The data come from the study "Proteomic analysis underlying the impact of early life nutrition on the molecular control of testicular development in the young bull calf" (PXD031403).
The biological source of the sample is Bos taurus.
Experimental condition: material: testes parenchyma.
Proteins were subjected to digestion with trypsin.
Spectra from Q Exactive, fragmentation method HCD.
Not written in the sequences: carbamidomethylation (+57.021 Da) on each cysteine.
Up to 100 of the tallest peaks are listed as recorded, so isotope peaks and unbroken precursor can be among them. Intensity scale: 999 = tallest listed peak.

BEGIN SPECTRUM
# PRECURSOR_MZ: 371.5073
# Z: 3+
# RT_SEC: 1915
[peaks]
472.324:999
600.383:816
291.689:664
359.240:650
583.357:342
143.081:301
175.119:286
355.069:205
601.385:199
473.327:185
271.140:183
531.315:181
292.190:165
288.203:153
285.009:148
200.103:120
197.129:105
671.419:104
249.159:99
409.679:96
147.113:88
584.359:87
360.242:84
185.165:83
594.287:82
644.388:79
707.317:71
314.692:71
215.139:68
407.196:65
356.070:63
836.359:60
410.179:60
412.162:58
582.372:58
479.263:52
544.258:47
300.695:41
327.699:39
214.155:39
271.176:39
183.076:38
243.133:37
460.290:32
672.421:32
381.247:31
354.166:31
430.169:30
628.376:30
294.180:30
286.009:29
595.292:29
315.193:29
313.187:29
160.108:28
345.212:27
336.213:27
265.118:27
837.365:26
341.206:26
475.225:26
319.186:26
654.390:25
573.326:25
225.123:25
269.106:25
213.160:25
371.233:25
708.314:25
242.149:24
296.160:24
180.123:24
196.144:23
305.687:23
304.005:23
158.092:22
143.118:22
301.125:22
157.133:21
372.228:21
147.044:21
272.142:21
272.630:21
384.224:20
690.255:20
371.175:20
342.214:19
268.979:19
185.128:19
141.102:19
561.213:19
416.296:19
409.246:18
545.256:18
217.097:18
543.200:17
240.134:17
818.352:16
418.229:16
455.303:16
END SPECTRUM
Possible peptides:
#1 YIEYHMEK (highly likely)
Mods: none; Monoisotopic mass: 1111.5008 Da; Mass error: -0.7 ppm; Backbone bonds with an ion: 6 of 7; Protein match: Arsenite methyltransferase (AS3MT, A0A3Q1N140); Measured neutral mass: 1111.500 Da; Residues the ladder does not order: M6-E7
Ions assigned: {"249.159": "a2+", "409.679": "y6-H2O++", "147.113": "y1+", "707.317": "y5+", "407.196": "y3+", "836.359": "y6+", "410.179": "y6-H2O++ 13C", "544.258": "y4+", "354.166": "y5++", "837.365": "y6+ 13C", "475.225": "y7++", "708.314": "y5+ 13C", "272.630": "y4++", "545.256": "y4+ 13C", "818.352": "y6-H2O+"}